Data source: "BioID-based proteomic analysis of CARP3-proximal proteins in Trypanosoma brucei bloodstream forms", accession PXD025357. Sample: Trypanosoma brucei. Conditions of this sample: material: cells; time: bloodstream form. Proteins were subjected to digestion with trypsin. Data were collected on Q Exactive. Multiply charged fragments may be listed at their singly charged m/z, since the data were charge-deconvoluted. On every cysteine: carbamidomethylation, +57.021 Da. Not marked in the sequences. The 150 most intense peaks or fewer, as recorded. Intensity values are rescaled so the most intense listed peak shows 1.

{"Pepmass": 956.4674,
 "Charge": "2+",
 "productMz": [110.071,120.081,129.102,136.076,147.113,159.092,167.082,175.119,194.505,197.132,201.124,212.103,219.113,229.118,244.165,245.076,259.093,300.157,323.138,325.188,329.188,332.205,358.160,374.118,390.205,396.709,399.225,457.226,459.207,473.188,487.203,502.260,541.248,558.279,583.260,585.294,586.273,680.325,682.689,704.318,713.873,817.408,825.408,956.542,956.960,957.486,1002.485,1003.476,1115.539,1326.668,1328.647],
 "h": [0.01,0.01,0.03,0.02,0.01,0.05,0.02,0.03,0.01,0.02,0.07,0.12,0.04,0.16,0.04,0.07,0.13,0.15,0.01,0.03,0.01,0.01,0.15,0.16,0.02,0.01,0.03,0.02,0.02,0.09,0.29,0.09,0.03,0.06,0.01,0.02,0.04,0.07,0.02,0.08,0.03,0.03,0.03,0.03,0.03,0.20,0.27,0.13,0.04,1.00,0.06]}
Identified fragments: 147.113 = y1, 244.165 = y2, 502.260 = y6, 704.318 = y8, 817.408 = y9, 1002.485 = y11, 558.279 = y12++, 1326.668 = y14, 229.118 = b2, 358.160 = b3, 487.203 = b4, 586.273 = b5, 129.102 = y1-H2O, 201.124 = a2, 459.207 = a4, 212.103 = int. PN, 245.076 = int. DE, 259.093 = int. EE, 325.188 = int. PNI, 374.118 = int. DEE, 473.188 = int. DEEV
Best hit: LDEEVPNIGQLSDGGGSPK - 0.99
Elemental formula: C80H130N22O32; Calculated mass: 1910.9222 Da; Precursor mass error: -1.0 ppm; Share of listed intensity explained: 71%; From protein: Uncharacterized protein (Tb11.01.6790, Q381S1); Protein positions: 5-23; Protein's organism: Trypanosoma brucei